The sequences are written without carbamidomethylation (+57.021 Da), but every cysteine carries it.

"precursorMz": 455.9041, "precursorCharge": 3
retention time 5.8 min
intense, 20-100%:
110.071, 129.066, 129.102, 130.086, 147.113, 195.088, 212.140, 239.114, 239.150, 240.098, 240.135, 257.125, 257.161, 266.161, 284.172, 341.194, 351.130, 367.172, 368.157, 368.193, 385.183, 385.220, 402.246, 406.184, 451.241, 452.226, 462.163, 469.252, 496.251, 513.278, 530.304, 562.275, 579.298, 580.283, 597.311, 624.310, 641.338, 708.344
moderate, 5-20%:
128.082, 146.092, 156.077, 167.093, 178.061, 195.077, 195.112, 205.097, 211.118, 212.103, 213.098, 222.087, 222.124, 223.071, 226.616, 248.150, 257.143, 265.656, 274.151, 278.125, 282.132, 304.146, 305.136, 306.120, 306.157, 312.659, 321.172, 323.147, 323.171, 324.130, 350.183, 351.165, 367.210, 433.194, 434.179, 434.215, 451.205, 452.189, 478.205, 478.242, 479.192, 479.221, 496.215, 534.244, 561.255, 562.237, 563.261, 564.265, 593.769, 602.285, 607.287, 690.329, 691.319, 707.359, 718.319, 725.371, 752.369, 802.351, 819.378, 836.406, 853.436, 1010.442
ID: KQQQQQQQGHK
Estimated confidence: secure
Modified residues: none
Monoisotopic mass: 1364.6909 Da
Backbone bonds with an ion: 9 of 10
Organism: Homo sapiens
Measured neutral mass: 1364.690 Da
Peak annotations: y1 at 147.113 | y2 at 284.172 | y3 at 341.194 | y4 at 469.252 | y5 at 597.311 | y6 at 725.371 | y7 at 853.436 | b2 at 257.161 | b3 at 385.220 | b4 at 513.278 | b4²⁺ at 257.143 | b5 at 641.338 | b5²⁺ at 321.172 | y1-H2O at 129.102 | y1-NH3 at 130.086 | y2-H2O at 266.161 | y4-H2O at 451.241 | y4-NH3 at 452.226 | y4-NH3²⁺ at 226.616 | y5-NH3 at 580.283 | y6-NH3 at 708.344 | y7-NH3 at 836.406 | b2-H2O at 239.150 | b2-NH3 at 240.135 | b3-H2O at 367.210 | b3-NH3 at 368.193 | b4-NH3 at 496.251 | b5-NH3 at 624.310 | b5-NH3²⁺ at 312.659 | b6-NH3 at 752.369 | internal-GH-CO at 167.093 | internal-GH at 195.088 | internal-QQ at 257.125 | internal-QGH at 323.147 | internal-QQQ at 385.183 | internal-QQGH at 451.205 | imm H at 110.071

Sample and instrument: Sample organism: Homo sapiens. Conditions of this sample: clinical group: histologically normal; time: adult; material: liver; extract: SDS-PAGE gel protein fractionation; method: gel fractionation, LTQ Orbitrap Elite; fraction: 10. The proteins had been digested by trypsin. Precursors were fragmented using HCD.